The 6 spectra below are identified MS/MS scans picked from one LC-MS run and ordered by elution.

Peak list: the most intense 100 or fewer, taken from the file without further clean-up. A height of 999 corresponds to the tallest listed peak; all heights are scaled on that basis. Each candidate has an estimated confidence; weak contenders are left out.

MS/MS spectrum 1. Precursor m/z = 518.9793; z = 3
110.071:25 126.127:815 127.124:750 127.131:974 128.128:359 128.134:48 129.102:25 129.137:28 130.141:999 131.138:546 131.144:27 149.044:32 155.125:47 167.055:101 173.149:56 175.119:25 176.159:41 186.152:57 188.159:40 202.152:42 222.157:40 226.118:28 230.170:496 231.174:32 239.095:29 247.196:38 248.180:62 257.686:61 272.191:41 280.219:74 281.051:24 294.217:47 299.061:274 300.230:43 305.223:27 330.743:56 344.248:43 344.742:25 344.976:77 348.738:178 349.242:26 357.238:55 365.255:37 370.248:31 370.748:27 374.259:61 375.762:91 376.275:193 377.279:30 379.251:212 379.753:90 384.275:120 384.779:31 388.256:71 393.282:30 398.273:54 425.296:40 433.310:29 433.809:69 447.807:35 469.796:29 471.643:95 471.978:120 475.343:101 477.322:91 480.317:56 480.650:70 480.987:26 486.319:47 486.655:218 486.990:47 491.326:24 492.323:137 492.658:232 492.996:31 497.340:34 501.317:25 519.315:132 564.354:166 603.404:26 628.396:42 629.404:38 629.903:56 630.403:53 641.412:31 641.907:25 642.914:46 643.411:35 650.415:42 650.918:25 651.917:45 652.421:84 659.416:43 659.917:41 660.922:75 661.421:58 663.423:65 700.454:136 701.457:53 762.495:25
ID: [TMT6plex]-K[TMT6plex]TS[Phospho]PQVK[TMT6plex], highly likely
Assigned peaks: 130.141 = reporter, 127.131 = reporter, 126.127 = reporter, 127.124 = reporter, 131.138 = reporter, 230.170 = intact tag, 128.128 = reporter, 379.251 = b3-H3PO4²⁺, 376.275 = y1, 700.454 = y4, 475.343 = y2, 379.753 = b3-H3PO4²⁺+i, 701.457 = y4+i, 128.134 = reporter, 486.319 = precursor-H3PO4³⁺, 294.217 = b1²⁺, 231.174 = intact tag+i, 377.279 = y1+i, 129.137 = reporter, 131.144 = reporter, 603.404 = y3, 344.742 = b2²⁺

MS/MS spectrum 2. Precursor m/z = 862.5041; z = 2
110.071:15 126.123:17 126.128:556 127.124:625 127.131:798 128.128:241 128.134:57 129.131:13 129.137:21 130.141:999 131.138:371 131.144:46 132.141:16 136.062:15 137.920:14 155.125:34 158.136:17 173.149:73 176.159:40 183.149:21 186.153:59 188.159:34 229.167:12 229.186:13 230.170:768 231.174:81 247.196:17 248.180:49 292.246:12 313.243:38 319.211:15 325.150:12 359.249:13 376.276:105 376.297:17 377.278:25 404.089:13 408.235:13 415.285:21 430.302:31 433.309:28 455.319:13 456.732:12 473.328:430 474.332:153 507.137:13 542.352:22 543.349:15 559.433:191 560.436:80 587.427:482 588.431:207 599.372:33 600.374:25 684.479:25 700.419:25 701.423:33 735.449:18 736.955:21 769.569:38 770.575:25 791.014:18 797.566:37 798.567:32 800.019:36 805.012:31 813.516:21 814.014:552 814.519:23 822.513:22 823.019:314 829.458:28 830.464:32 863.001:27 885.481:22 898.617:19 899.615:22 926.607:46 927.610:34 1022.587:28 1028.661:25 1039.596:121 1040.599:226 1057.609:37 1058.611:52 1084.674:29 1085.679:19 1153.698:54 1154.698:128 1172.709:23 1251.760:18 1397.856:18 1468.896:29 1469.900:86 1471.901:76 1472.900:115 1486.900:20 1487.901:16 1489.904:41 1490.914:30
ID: [TMT6plex]-K[TMT6plex]PIETGS[Phospho]PK[TMT6plex], almost certain
Assigned peaks: 130.141 = reporter, 127.131 = reporter, 230.170 = intact tag, 127.124 = reporter, 126.128 = reporter, 587.427 = b1, 473.328 = y2, 131.138 = reporter, 128.128 = reporter, 588.431 = b1+i, 559.433 = a1, 474.332 = y2+i, 1039.596 = y8-H3PO4, 376.276 = y1, 231.174 = intact tag+i, 560.436 = a1+i, 128.134 = reporter, 1153.698 = b7-H3PO4, 131.144 = reporter, 926.607 = b4, 769.569 = a3, 797.566 = b3, 927.610 = b4+i, 599.372 = y4-H3PO4, 798.567 = b3+i, 1084.674 = b6, 829.458 = y6-H3PO4, 770.575 = a3+i, 600.374 = y4-H3PO4+i, 684.479 = b2, 700.419 = y5-H3PO4, 377.278 = y1+i, 542.352 = y3-H3PO4, 813.516 = precursor-H3PO4²⁺, 129.137 = reporter, 1085.679 = b6+i, 898.617 = a4, 126.123 = reporter, 132.141 = reporter+i, 129.131 = reporter, 359.249 = y1-NH3, 455.319 = y2-H2O

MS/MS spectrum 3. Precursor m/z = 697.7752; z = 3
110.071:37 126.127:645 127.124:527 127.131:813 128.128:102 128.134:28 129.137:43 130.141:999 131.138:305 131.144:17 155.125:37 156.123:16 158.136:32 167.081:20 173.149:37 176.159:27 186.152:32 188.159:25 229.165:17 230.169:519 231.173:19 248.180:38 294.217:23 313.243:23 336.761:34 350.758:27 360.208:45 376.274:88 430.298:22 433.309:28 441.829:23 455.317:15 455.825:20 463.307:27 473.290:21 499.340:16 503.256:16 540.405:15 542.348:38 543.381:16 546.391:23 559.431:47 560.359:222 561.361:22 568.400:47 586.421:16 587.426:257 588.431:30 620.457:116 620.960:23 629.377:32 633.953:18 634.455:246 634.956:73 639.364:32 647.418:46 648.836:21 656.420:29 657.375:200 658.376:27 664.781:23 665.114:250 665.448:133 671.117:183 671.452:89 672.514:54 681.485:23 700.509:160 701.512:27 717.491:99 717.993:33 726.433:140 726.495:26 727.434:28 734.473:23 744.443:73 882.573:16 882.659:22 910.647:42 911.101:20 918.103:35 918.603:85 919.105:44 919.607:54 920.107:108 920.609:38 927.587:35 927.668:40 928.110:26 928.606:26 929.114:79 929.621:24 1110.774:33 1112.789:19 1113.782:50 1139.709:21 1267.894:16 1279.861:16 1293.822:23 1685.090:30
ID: [TMT6plex]-K[TMT6plex]IPLK[TMT6plex]PS[Phospho]PSK[TMT6plex], almost certain
Assigned peaks: 130.141 = reporter, 127.131 = reporter, 126.127 = reporter, 127.124 = reporter, 230.169 = intact tag, 131.138 = reporter, 587.426 = b1, 665.114 = precursor-H3PO4³⁺, 634.455 = b5²⁺, 560.359 = y3, 700.509 = b2, 726.433 = y5-H3PO4, 665.448 = internal-PLK[TMT6plex]P, 128.128 = reporter, 717.491 = b7-H3PO4²⁺, 376.274 = y1, 634.956 = b5²⁺+i, 672.514 = a2, 559.431 = a1, 568.400 = internal-PLK[TMT6plex], 647.418 = y8-H3PO4²⁺, 129.137 = reporter, 910.647 = b4, 542.348 = y3-H2O, 717.993 = b7-H3PO4²⁺+i, 639.364 = y7-NH3²⁺, 629.377 = y4-H3PO4, 588.431 = b1+i, 727.434 = y5-H3PO4+i, 128.134 = reporter, 463.307 = y2, 350.758 = b2²⁺, 701.512 = b2+i, 681.485 = internal-IPLK[TMT6plex], 294.217 = b1²⁺, 1293.822 = y8-H3PO4, 561.361 = y3+i, 455.825 = b4²⁺, 231.173 = intact tag+i, 131.144 = reporter, 1267.894 = b5, 455.317 = internal-K[TMT6plex]P

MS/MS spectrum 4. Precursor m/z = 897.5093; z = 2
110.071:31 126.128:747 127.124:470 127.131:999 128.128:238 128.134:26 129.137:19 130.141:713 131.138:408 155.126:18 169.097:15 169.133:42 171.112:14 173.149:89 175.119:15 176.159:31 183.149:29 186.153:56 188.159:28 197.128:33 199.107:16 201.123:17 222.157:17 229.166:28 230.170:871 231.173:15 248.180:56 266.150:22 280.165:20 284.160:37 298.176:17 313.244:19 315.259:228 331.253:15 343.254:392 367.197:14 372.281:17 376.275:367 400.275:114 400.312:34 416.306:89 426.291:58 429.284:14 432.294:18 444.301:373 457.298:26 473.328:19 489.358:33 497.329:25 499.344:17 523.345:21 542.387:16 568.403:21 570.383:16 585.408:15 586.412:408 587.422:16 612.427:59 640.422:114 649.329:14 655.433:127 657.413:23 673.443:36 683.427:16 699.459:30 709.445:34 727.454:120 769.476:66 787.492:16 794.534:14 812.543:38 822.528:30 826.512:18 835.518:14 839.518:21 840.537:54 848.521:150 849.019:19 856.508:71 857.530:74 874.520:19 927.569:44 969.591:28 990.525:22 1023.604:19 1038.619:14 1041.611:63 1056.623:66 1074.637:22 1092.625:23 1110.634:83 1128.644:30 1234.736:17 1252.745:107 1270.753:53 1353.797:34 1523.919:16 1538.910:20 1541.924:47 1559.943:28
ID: [TMT6plex]-LTPVSLSNS[Phospho]PIK[TMT6plex], almost certain
Assigned peaks: 127.131 = reporter, 230.170 = intact tag, 126.128 = reporter, 130.141 = reporter, 127.124 = reporter, 131.138 = reporter, 586.412 = y3, 343.254 = b1, 444.301 = b2, 376.275 = y1, 128.128 = reporter, 315.259 = a1, 848.521 = precursor-H3PO4²⁺, 655.433 = y4-H3PO4, 727.454 = b5, 640.422 = b4, 1252.745 = y10-H3PO4, 416.306 = a2, 1110.634 = b9-H3PO4, 856.508 = y6-H3PO4, 769.476 = y5-H3PO4, 1056.623 = y8-H3PO4, 1041.611 = b8, 612.427 = a4, 426.291 = b2-H2O, 840.537 = b6, 927.569 = b7, 169.133 = internal-PV-CO, 812.543 = a6, 284.160 = internal-PVS, 1353.797 = y11-H3PO4, 709.445 = b5-H2O, 197.128 = internal-PV, 489.358 = y2, 822.528 = b6-H2O, 699.459 = a5, 969.591 = y7-H3PO4, 128.134 = reporter, 266.150 = internal-PVS-H2O, 568.403 = y3-H2O, 523.345 = b3-H2O, 280.165 = internal-TPV-H2O, 849.019 = precursor-H3PO4²⁺+i, 129.137 = reporter, 1023.604 = b8-H2O, 201.123 = internal-SL, 298.176 = internal-TPV, 199.107 = internal-TP, 231.173 = intact tag+i, 171.112 = internal-TP-CO

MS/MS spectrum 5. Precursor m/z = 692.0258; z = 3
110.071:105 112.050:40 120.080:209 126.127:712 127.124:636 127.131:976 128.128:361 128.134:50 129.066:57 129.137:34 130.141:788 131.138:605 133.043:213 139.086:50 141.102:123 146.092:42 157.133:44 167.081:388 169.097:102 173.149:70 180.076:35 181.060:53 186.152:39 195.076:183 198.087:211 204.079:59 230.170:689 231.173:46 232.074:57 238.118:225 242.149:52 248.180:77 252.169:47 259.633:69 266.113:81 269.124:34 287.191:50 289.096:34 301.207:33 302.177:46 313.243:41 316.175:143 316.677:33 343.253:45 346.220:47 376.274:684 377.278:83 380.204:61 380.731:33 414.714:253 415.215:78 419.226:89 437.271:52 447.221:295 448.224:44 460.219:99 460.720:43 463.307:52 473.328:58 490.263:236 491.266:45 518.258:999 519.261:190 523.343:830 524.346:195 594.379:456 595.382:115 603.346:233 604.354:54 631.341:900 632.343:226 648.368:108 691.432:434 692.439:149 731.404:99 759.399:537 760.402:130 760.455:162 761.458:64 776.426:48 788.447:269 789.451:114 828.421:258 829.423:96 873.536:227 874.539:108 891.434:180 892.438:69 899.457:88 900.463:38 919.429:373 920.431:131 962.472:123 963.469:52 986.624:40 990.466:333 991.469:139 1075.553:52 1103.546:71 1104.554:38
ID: [TMT6plex]-GC[Carbamidomethyl]ALQC[Carbamidomethyl]AILS[Phospho]PAFK[TMT6plex], almost certain
Assigned peaks: 518.258 = b3, 127.131 = reporter, 631.341 = b4, 523.343 = y2, 130.141 = reporter, 126.127 = reporter, 230.170 = intact tag, 376.274 = y1, 127.124 = reporter, 131.138 = reporter, 759.399 = b5, 594.379 = y3, 919.429 = b6, 128.128 = reporter, 990.466 = b7, 447.221 = b2, 490.263 = a3, 603.346 = a4, 873.536 = y6-H3PO4, 632.343 = b4+i, 133.043 = imm C(cam), 120.080 = imm F, 524.346 = y2+i, 519.261 = b3+i, 891.434 = a6, 760.455 = y5-H3PO4, 991.469 = b7+i, 920.431 = b6+i, 760.402 = b5+i, 962.472 = a7, 141.102 = internal-PA-CO, 595.382 = y3+i, 874.539 = y6-H3PO4+i, 169.097 = internal-PA, 731.404 = a5, 419.226 = a2, 377.278 = y1+i, 1103.546 = b8, 892.438 = a6+i, 761.458 = y5-H3PO4+i, 204.079 = internal-C[Carbamidomethyl]A-CO, 232.074 = internal-C[Carbamidomethyl]A, 604.354 = a4+i, 963.469 = a7+i, 437.271 = y6-H3PO4²⁺, 1075.553 = a8, 242.149 = internal-LQ, 128.134 = reporter, 287.191 = b1, 346.220 = y4²⁺, 231.173 = intact tag+i, 491.266 = a3+i, 448.224 = b2+i, 986.624 = y7-H3PO4, 1104.554 = b8+i, 129.137 = reporter, 289.096 = internal-QC[Carbamidomethyl], 380.731 = y5-H3PO4²⁺

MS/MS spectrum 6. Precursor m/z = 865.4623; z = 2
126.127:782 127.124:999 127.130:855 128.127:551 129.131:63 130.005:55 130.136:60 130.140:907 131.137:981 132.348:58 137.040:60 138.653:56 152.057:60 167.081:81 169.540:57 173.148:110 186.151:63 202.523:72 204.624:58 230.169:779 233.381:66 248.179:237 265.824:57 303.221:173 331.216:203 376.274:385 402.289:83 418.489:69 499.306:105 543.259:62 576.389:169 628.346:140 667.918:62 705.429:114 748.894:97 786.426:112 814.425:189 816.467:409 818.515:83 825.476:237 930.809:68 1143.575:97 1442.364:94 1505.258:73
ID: [TMT6plex]-TVS[Phospho]EWLESIK[TMT6plex], almost certain
Assigned peaks: 127.124 = reporter, 131.137 = reporter, 130.140 = reporter, 127.130 = reporter, 126.127 = reporter, 230.169 = intact tag, 128.127 = reporter, 816.467 = precursor-H3PO4²⁺, 376.274 = y1, 331.216 = b1, 814.425 = b5-H3PO4, 303.221 = a1, 576.389 = y3, 628.346 = b4-H3PO4, 705.429 = y4, 499.306 = b3-H3PO4, 1143.575 = b8-H3PO4, 818.515 = y5, 402.289 = a2, 129.131 = reporter, 130.136 = reporter

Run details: Taxon: Homo sapiens. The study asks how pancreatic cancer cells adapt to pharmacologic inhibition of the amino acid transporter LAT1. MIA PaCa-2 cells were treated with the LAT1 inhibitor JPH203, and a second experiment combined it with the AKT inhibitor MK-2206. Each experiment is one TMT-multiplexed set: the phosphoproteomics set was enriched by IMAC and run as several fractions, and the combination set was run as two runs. Protein digestion was performed with trypsin. Analysis was carried out on Q Exactive.